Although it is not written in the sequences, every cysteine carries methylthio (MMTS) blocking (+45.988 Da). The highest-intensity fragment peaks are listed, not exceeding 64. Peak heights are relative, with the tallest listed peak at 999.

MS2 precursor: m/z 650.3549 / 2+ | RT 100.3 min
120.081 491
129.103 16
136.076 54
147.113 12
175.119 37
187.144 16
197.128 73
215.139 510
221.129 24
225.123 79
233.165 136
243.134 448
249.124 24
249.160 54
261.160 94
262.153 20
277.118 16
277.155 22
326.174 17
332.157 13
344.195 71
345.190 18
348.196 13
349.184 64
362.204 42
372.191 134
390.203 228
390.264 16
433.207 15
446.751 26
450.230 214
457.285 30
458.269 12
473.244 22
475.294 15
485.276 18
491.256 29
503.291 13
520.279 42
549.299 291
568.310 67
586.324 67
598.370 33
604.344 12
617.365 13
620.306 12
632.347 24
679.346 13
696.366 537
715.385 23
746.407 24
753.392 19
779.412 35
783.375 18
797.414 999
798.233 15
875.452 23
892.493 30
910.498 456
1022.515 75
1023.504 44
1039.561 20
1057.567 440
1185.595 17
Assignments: y1 175.119, y2 262.153, y3 349.184, y4 450.230, y5 549.299, y6 696.366, y7 797.414, y8 910.498, y9 1057.567, b2 243.134, b3 390.203, b4 503.291, y3-NH3 332.157, y4-NH3 433.207, y6-NH3 679.346, y7-H2O 779.412, y8-H2O 892.493, y8-H2O^2 446.751, y9-H2O 1039.561, y9-H2O^2 520.279, b2-H2O 225.123, b3-H2O 372.191, b4-H2O 485.276, b5-H2O 586.324, a2 215.139, a3 362.204, a4 475.294, internal TF-CO 221.129, internal LF-CO 233.165, internal TF 249.124, internal LF 261.160, imm F 120.081
Putative peptide: ELFLTFVTSSR, high
Modifications: none | Molecular formula: C60H94N14O18 | Precursor error: +6.3 ppm | Backbone bonds with an ion: 9 of 10 | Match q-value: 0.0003 | Protein: Aldehyde oxidase 1 (Aox1, Q9Z0U5) | Position in protein: 608-618 | Measured neutral mass: 1298.695 Da | Order not shown by the fragments: E1-L2

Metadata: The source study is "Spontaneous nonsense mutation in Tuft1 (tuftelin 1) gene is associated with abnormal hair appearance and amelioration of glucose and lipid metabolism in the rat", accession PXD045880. Species of origin: Rattus norvegicus. Recorded for this sample: strain: BXH6 recombinant inbred; material: liver; genotype: wild type. Enzyme: trypsin. Precursors were fragmented using HCD; instrument: Orbitrap Exploris 480.